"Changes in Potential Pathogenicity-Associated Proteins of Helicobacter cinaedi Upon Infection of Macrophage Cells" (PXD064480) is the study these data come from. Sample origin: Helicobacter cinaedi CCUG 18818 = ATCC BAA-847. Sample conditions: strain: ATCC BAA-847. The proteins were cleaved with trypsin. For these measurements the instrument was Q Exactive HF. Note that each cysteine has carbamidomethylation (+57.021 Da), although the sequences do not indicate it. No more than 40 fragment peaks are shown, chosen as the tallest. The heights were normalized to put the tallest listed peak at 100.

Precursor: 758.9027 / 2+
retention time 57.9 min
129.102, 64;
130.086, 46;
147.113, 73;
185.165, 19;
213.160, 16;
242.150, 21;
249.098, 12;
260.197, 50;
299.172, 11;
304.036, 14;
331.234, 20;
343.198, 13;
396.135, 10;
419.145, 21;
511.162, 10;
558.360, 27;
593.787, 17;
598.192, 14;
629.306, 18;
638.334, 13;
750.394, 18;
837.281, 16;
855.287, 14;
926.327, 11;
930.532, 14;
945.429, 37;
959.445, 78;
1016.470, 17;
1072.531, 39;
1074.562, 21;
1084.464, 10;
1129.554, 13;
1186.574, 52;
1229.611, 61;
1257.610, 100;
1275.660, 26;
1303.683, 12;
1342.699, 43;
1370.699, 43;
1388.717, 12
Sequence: GAITEDRTDLNALK
How sure: almost certain
Modifications: none
Chemical formula: C63H109N19O24
Precursor error: +1.0 ppm
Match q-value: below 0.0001
Measured neutral mass: 1515.791 Da
Stretches of unproven order: G1-A2, E5-D6, R7-D9
Peaks accounted for: 129.102 [y1-H2O] | 130.086 [y1-NH3] | 147.113 [y1] | 242.150 [b3] | 260.197 [y2] | 299.172 [int LNA] | 331.234 [y3] | 343.198 [b4] | 558.360 [y5] | 593.787 [b11²⁺] | 629.306 [b12²⁺] | 638.334 [y11²⁺] | 750.394 [prec-NH3²⁺] | 930.532 [y8] | 959.445 [b9] | 1072.531 [b10] | 1186.574 [b11] | 1229.611 [a12] | 1257.610 [b12] | 1275.660 [y11] | 1342.699 [a13] | 1370.699 [b13] | 1388.717 [y12]